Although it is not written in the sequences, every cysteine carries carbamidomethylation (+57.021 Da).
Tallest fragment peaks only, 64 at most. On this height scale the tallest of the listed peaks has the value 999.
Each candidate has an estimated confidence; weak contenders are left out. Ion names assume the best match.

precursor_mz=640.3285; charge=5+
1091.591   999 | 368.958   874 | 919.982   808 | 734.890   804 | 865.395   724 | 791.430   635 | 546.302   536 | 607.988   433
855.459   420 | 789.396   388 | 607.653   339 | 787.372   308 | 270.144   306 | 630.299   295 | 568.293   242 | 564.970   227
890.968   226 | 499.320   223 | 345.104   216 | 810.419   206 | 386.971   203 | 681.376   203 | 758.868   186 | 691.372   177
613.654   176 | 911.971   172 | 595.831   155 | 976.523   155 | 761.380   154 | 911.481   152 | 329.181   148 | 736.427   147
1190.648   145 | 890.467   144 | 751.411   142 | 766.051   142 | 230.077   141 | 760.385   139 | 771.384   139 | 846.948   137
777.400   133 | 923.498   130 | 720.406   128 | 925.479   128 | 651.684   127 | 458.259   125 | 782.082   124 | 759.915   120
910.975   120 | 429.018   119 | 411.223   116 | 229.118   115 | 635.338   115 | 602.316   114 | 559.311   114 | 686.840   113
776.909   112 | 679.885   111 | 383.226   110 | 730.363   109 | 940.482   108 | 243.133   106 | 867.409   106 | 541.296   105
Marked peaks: b5+ = 499.320; y12++ = 630.299; y13++ = 686.840; y14++ = 730.363; y15++ = 758.868; y16++ = 787.372; y8+ = 865.395
Sequences that fit:
  TKVGLPPLEKFNNWGGSLSLGHPFGATGCR (tentative, 60%)
  something unlisted (tentative, 40%)

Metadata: Species in the dataset: Homo sapiens and Mus musculus. Proteins were cut into peptides with trypsin. Instrument of acquisition: Q Exactive.